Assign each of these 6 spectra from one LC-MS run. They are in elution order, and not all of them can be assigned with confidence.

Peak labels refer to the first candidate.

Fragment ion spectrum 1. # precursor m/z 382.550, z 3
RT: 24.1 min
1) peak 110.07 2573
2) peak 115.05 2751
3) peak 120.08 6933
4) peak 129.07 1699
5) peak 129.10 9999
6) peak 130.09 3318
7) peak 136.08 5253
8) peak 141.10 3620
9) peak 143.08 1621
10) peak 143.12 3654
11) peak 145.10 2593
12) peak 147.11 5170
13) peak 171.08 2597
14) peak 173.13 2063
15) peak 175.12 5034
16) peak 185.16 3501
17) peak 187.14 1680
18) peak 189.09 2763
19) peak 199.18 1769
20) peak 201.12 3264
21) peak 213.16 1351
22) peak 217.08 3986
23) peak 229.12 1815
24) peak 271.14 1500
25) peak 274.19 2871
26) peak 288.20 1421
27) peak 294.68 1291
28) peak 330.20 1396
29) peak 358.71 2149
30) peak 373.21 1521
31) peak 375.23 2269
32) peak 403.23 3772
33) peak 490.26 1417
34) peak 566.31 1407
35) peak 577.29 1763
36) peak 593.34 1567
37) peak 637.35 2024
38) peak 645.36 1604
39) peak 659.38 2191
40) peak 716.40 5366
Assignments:
* 175.12 = y1
* 189.09 = a2
* 217.08 = b2
* 274.19 = y2
* 358.71 = y5(2+)
* 403.23 = y3
* 645.36 = y4
* 716.40 = y5
Best match: TDLVAK[GG]EVR at M+1 (0.99)
Calculated monoisotopic mass: 1143.6248 Da
Matched intensity: 24%
Neutral mass: 1144.628 Da (M+1 peak)

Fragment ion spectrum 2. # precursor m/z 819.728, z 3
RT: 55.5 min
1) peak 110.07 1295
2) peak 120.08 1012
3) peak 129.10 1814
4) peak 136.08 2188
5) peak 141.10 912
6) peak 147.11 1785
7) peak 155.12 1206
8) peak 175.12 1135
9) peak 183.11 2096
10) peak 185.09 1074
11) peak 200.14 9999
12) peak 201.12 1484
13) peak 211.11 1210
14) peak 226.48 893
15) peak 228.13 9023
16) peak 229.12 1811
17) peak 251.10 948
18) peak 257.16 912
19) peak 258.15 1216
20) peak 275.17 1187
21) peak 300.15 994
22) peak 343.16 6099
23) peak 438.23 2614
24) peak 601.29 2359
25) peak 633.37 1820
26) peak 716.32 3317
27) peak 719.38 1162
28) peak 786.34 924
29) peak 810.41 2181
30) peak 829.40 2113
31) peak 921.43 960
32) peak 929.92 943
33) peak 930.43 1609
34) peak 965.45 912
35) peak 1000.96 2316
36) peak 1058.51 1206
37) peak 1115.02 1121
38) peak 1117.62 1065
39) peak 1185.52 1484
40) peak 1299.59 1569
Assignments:
* 129.10 = y1-H2O
* 136.08 = Y immonium
* 147.11 = y1
* 200.14 = a2
* 201.12 = int LD-CO
* 211.11 = b2-NH3
* 228.13 = b2
* 229.12 = int LD
* 257.16 = y2-H2O
* 258.15 = y2-NH3
* 275.17 = y2
* 300.15 = int DIA
* 343.16 = b3
* 438.23 = y3
* 601.29 = y4
* 716.32 = y5
* 829.40 = y6
* 921.43 = y14-NH3(2+)
* 929.92 = y14(2+)
* 965.45 = y15(2+)
* 1000.96 = y16(2+)
* 1115.02 = y18(2+)
* 1299.59 = y10
Best match: NLDIAATTDK[GG]NNNQIDYYQK at M+1 (0.99)
Calculated monoisotopic mass: 2455.1615 Da
Matched intensity: 72%
Neutral mass: 2456.162 Da (M+1 peak)

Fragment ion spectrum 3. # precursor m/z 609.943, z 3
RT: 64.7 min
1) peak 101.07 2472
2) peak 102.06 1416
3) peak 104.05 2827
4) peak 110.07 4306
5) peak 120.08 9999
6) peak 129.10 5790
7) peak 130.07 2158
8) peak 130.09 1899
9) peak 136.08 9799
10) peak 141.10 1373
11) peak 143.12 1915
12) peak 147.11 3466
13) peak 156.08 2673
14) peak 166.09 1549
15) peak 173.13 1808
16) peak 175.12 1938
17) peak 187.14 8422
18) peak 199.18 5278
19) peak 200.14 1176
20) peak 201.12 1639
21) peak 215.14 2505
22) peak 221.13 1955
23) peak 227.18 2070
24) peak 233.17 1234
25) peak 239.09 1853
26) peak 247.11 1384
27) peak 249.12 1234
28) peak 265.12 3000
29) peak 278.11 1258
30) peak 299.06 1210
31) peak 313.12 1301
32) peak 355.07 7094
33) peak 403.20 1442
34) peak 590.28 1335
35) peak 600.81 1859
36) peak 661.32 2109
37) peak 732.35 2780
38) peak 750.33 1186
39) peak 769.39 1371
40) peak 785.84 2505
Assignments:
* 102.06 = E immonium
* 104.05 = M immonium
* 120.08 = F immonium
* 129.10 = y1-H2O
* 130.07 = y2-NH3(2+)
* 130.09 = y1-NH3
* 147.11 = y1
* 590.28 = y5
* 661.32 = y6
* 732.35 = y7
Best match: SEK[GG]FDELMAAANEEK at M+2 (0.70)
Neutral mass: 1826.807 Da (M+2 peak)

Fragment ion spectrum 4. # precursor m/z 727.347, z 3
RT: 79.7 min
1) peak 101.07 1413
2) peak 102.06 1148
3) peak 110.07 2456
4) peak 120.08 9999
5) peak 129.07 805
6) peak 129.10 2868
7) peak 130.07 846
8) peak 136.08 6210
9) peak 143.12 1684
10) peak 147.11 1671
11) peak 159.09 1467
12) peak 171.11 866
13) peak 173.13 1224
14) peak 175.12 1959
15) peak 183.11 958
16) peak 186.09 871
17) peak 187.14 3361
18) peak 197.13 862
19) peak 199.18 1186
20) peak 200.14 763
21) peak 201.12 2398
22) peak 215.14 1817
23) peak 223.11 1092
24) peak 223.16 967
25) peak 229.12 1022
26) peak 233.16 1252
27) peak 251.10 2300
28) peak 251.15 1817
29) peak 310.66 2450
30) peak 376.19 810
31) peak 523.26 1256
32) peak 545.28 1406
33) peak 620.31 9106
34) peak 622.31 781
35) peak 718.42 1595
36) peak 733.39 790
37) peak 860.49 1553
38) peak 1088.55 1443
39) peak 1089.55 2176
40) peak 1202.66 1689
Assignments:
* 102.06 = a1
* 120.08 = F immonium
* 136.08 = Y immonium
* 175.12 = y1
* 201.12 = a2
* 229.12 = b2
* 310.66 = y6(2+)
* 376.19 = y4
* 523.26 = y5
* 620.31 = y6
* 733.39 = y7
Best match: EVDFK[GG]GTDYEFIPFGSGR at M+2 (0.90)
Calculated monoisotopic mass: 2177.0065 Da
Matched intensity: 46%
Neutral mass: 2179.019 Da (M+2 peak)

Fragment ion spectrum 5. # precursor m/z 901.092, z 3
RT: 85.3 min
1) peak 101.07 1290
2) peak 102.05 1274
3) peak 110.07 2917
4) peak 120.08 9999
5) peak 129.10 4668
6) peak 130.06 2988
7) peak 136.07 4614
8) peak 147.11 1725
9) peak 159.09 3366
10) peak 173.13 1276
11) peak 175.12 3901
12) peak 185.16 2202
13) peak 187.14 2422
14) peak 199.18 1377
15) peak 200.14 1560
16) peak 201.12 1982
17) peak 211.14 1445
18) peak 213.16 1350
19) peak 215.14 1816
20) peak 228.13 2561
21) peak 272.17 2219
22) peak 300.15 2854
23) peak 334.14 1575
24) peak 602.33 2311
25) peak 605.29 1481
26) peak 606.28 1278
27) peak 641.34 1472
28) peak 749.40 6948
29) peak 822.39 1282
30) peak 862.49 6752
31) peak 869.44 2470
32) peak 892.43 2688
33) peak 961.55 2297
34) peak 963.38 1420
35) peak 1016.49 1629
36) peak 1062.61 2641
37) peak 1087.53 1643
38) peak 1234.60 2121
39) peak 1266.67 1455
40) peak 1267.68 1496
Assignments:
* 102.05 = E immonium
* 120.08 = F immonium
* 159.09 = W immonium
* 173.13 = int TV-CO
* 175.12 = y1
* 185.16 = int VI-CO
* 201.12 = int TV
* 213.16 = int VI
* 334.14 = b3
* 602.33 = y4
* 749.40 = y5
* 862.49 = y6
* 869.44 = y15(2+)
* 961.55 = y7
* 963.38 = b8
* 1062.61 = y8
Best match: FGEWDVNDPSSAEGFTVIFNK[GG]AR at M+1 (0.85)
Calculated monoisotopic mass: 2699.2616 Da
Matched intensity: 50%
Neutral mass: 2700.254 Da (M+1 peak)

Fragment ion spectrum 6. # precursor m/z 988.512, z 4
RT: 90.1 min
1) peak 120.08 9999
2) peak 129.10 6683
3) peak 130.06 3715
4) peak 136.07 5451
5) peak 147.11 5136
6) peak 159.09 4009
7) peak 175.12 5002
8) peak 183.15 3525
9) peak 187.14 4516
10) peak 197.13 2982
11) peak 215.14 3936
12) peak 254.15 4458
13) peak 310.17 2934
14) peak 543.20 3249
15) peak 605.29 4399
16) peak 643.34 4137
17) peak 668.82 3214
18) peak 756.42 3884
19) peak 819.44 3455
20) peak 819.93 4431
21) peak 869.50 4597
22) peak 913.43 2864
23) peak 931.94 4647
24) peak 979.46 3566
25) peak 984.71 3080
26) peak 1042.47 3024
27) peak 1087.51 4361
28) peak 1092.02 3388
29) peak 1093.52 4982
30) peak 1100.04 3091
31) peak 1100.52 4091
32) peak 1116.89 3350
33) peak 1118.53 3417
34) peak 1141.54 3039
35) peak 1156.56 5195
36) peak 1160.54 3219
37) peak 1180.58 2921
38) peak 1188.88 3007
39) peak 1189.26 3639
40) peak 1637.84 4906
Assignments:
* 120.08 = F immonium
* 129.10 = y1-H2O
* 136.07 = Y immonium
* 147.11 = y1
* 310.17 = y2
* 543.20 = int PSNED
* 643.34 = y5
* 756.42 = y6
* 819.44 = y14(2+)
* 819.93 = y14(2+) M+1
* 869.50 = y7
* 1156.56 = b19(2+)
* 1637.84 = y14
Best match: GLK[GG]EEFEEHAEKVNTLTELPSNEDLLILYGLYK at M+2 (0.45); alternatively GLKEEFEEHAEK[GG]VNTLTELPSNEDLLILYGLYK at M+2 (0.10)
Neutral mass: 3950.019 Da (M+2 peak)

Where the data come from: Source organism: Arabidopsis thaliana. Urea lysis, filter-aided trypsin digestion, K-ε-GG immunoaffinity enrichment of ubiquitinated peptides, label-free; EASY-nLC 1200 C18 115 min gradient, Q Exactive Plus, data-dependent TOP15. Recorded for this sample: material: seedling; treatment: dexamethasone (DEX); dose: 10 uM; time: 6 h; medium: Murashige and Skoog medium; extract: ubiquitin remnant (K-ε-GG) peptide immunoprecipitation. Peptides were generated by digestion with trypsin. Setup: Q Exactive Plus, HCD.